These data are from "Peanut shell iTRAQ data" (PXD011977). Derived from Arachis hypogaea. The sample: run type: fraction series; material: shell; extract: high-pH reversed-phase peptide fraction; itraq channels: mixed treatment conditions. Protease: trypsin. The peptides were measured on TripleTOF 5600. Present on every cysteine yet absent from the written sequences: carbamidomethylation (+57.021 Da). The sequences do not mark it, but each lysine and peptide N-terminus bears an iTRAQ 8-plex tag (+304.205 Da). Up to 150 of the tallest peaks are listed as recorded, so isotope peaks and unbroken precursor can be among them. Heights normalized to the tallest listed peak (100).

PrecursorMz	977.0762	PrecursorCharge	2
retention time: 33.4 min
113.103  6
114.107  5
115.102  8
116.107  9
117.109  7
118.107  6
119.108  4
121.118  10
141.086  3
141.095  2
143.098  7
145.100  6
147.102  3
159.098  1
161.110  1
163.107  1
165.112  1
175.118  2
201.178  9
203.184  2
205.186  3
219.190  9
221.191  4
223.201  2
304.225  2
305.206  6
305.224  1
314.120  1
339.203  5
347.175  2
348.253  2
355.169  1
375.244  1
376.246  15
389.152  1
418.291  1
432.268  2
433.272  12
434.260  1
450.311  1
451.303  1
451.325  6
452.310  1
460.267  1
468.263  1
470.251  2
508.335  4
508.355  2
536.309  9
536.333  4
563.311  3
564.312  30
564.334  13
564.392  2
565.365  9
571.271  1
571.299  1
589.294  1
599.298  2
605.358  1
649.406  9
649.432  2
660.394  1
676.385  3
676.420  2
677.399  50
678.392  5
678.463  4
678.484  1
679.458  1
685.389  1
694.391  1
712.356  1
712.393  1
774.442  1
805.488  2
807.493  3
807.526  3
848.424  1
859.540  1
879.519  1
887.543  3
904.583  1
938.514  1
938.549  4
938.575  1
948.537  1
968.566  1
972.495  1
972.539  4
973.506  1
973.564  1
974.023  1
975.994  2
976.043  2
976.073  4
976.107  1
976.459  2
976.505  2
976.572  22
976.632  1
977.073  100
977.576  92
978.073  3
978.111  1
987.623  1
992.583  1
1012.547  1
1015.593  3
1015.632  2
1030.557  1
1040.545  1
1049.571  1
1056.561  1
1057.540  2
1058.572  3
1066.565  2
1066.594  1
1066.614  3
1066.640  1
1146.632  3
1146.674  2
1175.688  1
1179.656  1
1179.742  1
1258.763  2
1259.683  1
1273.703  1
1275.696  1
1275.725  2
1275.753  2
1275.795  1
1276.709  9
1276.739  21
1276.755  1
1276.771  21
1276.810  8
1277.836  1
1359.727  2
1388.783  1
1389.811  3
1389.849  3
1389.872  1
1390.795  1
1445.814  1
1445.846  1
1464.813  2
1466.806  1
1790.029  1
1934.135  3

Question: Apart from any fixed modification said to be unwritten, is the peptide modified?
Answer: The answer is no.

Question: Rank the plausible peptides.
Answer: AGMIPLQMELGGK
Reliability: almost certain

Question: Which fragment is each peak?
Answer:
451.325	y1
508.335	y2
565.365	y3
807.493	y5
938.514	y6
1066.594	y7
1179.656	y8
1276.709	y9
1389.811	y10
376.246	b1
433.272	b2
564.312	b3
677.399	b4
774.442	b5
887.543	b6
1015.593	b7
1146.632	b8
1275.696	b9
1388.783	b10
1049.571	y7-NH3
1259.683	y9-NH3
348.253	a1
536.309	a3
649.406	a4
859.540	a6
968.566	precursor-NH3^2
339.203	int(PLQ)
389.152	int(QME)
113.103	reporter ion
114.107	reporter ion
115.102	reporter ion
116.107	reporter ion
117.109	reporter ion
118.107	reporter ion
119.108	reporter ion
121.118	reporter ion

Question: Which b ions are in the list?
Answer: b1, b2, b3, b4, b5, b6, b7, b8, b9 and b10.

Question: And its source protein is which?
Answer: NADP-dependent glyceraldehyde-3-phosphate dehydrogenase (Ahy_A01g001353, A0A445ENB5), residues 256 to 268 (shared; other genes: 2).

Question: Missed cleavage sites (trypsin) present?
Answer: Zero missed sites.

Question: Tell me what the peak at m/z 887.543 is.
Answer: At m/z 887.543: b6, corresponding to the first 6 residues (AGMIPL), charge 1+.